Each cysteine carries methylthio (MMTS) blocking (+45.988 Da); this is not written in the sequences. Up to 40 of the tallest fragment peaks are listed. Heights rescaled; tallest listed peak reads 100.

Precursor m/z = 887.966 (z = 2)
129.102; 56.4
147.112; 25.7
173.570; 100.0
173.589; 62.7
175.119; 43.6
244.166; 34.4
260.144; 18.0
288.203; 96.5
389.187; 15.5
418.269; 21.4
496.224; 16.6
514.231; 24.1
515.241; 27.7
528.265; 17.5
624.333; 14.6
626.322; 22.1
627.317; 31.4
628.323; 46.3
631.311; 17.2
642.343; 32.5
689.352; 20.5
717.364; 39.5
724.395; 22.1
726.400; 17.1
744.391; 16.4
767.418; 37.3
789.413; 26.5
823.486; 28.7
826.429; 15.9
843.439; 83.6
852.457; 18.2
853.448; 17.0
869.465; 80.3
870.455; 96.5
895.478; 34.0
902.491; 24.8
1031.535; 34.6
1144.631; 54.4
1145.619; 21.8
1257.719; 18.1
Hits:
* MKEEIIELSGVSSQPK	0.99
Modifications: none; Chemical formula: C76H131N19O27S; Calculated monoisotopic mass: 1773.9183 Da; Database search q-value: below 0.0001; Protein: B-lymphocyte antigen CD20 (Ms4a1, P19437); Residues: 236-251; Neutral mass: 1773.917 Da
Identified fragments:
mz,ion
129.102,y1-H2O+
147.112,y1+
244.166,y2+
260.144,b2+
389.187,b3+
628.323,y6-NH3+
631.311,b5+
744.391,b6+
789.413,y8+
902.491,y9+
1031.535,y10+
1144.631,y11+
1257.719,y12+

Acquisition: In terms of species, the sample is from Mus musculus. Conditions of this sample: material: lacrimal gland; strain: NOR/LtJ (NOD-derived); health: Sjögren's disease model (dry eye); time: 38 weeks of age; extract: urea lysate, S-Trap tryptic digest. The enzyme used for digestion was trypsin. Recorded with HCD fragmentation (instrument: Orbitrap Fusion ETD).